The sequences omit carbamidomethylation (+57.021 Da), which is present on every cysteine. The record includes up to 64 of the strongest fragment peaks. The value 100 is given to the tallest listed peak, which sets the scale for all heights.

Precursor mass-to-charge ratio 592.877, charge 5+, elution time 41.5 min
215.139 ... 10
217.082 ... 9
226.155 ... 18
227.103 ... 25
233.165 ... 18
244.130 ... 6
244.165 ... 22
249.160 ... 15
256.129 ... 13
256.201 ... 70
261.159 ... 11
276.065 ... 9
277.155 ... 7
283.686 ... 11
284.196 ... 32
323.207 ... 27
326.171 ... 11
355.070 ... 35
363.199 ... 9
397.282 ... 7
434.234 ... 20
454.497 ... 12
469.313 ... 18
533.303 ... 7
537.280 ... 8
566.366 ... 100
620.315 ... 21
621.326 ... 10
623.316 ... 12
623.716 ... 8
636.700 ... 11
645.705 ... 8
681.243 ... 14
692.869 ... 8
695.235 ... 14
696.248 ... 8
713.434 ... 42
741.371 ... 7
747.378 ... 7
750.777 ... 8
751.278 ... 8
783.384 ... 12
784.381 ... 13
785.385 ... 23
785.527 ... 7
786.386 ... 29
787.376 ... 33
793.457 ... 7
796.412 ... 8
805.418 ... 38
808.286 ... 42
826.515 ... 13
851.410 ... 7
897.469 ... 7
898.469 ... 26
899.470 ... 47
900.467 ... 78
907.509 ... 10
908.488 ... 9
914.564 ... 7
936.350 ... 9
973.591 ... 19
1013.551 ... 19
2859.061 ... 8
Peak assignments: 244.165 y2 +PK | 469.313 y4 +PK | 566.366 y5 +P | 283.686 y5++ | 713.434 y6 +F | 826.515 y7 +I | 973.591 y8 +F | 805.418 y14++ | 537.280 y14+++ | 276.065 b2 +DC | 808.286 b13++ | 226.155 y2-H2O | 796.412 y14-H2O++ | 936.350 b16-NH3++ | 323.207 internal PPK
Peptide call: DCGCKPCICTVPEVSSVFIFPPKPK and a potassium ion in place of a proton (+37.956 Da), position not fixed by the fragments, toss-up, 40%
Neutral mass: 2959.349 Da

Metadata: The enzyme used for digestion was trypsin. Fragmentation by HCD; spectra measured on Q Exactive.